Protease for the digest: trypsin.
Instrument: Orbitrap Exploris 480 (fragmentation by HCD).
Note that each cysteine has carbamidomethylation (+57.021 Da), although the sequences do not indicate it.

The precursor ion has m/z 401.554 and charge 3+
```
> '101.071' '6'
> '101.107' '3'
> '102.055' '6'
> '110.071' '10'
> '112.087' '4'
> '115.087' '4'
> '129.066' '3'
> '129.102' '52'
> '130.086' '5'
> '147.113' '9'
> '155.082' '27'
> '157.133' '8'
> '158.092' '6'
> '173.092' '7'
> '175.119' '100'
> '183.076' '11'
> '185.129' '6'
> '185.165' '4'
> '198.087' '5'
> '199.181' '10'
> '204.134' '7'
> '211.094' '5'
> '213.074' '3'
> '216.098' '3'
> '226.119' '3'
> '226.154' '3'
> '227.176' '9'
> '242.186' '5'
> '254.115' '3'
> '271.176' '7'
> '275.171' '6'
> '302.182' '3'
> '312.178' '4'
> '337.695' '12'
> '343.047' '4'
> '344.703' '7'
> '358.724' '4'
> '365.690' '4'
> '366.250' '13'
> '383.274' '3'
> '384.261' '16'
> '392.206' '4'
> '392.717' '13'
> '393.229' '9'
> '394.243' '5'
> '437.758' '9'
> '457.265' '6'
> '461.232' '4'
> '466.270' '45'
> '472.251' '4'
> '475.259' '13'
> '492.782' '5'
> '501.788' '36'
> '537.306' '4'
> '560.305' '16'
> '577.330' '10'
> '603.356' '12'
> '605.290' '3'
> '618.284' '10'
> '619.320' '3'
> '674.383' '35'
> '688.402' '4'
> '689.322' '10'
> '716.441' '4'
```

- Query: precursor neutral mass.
  The calculation (m/z − 1.00728) × 3 returns 1201.640 Da.

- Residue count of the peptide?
  Residues: 12.

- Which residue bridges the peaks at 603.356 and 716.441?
  The difference is 113.085, which corresponds to leucine or isoleucine (L/I), residue mass 113.084.

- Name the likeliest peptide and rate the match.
  EAAGSALKGDRK (confidence 0.99)

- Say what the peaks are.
  y1-H2O (129.102), y9²⁺ (466.270), y10²⁺ (501.788), y4 (475.259), y5 (603.356), b2-H2O (183.076), y8²⁺ (437.758), y1 (147.113), a2 (173.092), y9-H2O²⁺ (457.265), a1 (102.055), y7²⁺ (394.243), y1-NH3 (130.086), int AGS-H2O (198.087), y10-H2O²⁺ (492.782), Imm-R-NH3 (112.087), y11²⁺ (537.306), y6 (716.441), y6²⁺ (358.724), int AGS (216.098), b3-H2O (254.115), Imm-K (101.107), y5²⁺ (302.182)

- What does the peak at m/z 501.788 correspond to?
  That's y10²⁺ at m/z 501.788, in other words the last 10 residues (AGSALKGDRK), charge 2+.

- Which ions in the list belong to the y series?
  y1, y4, y5, y6, y7, y8, y9, y10 and y11.